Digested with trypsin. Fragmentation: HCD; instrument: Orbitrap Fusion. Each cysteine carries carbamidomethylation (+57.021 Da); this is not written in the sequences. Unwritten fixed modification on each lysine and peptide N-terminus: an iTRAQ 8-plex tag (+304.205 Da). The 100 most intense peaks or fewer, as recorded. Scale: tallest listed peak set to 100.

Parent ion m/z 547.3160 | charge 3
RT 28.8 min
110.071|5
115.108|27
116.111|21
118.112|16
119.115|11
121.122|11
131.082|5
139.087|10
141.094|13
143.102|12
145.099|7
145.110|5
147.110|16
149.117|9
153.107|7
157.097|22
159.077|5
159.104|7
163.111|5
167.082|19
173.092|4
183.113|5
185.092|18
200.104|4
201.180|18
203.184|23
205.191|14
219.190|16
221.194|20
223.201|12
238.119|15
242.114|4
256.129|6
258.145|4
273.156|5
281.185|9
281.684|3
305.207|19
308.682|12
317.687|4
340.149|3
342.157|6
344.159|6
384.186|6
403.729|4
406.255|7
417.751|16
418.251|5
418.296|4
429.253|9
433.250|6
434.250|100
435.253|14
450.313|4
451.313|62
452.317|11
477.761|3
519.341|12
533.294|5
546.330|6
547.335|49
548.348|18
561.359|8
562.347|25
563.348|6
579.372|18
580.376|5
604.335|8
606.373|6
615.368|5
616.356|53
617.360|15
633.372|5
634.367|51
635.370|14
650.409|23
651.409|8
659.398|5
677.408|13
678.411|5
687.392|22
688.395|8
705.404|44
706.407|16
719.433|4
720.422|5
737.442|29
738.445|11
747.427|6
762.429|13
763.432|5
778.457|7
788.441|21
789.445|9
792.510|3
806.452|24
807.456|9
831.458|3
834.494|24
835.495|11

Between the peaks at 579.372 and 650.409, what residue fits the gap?
A residue mass of 71.037, that of alanine (A), matches the observed gap of 71.037.

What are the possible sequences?
ELSATPSAQK 0.99

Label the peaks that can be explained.
115.108 -> tag reporter | 116.111 -> tag reporter | 118.112 -> tag reporter | 119.115 -> tag reporter | 121.122 -> tag reporter | 131.082 -> internal SA-CO | 157.097 -> internal PS-CO | 159.077 -> internal SA | 167.082 -> internal PS-H2O | 173.092 -> internal AT | 185.092 -> internal PS | 200.104 -> internal AQ | 238.119 -> internal PSA-H2O | 256.129 -> internal PSA | 384.186 -> internal PSAQ | 406.255 -> a1 | 417.751 -> y5^2 | 418.251 -> y5^2 iso1 | 434.250 -> b1 | 435.253 -> b1 iso1 | 451.313 -> y1 | 452.317 -> y1 iso1 | 519.341 -> a2 | 561.359 -> y2-H2O | 562.347 -> y2-NH3 | 563.348 -> y2-NH3 iso1 | 579.372 -> y2 | 580.376 -> y2 iso1 | 606.373 -> a3 | 616.356 -> b3-H2O | 617.360 -> b3-H2O iso1 | 634.367 -> b3 | 635.370 -> b3 iso1 | 650.409 -> y3 | 651.409 -> y3 iso1 | 677.408 -> a4 | 678.411 -> a4 iso1 | 687.392 -> b4-H2O | 688.395 -> b4-H2O iso1 | 705.404 -> b4 | 706.407 -> b4 iso1 | 719.433 -> y4-H2O | 720.422 -> y4-NH3 | 737.442 -> y4 | 738.445 -> y4 iso1 | 778.457 -> a5 | 788.441 -> b5-H2O | 789.445 -> b5-H2O iso1 | 806.452 -> b5 | 807.456 -> b5 iso1 | 834.494 -> y5 | 835.495 -> y5 iso1

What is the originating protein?
Titin (A0A8D0P1X1), residues 800 to 809; it is shared, with other genes numbering 31.

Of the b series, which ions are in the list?
b1, b3, b4 and b5.

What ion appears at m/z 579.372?
m/z 579.372 corresponds to y2, i.e. the last 2 residues (QK), charge 1+.

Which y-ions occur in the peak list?
y1, y2, y3, y4 and y5.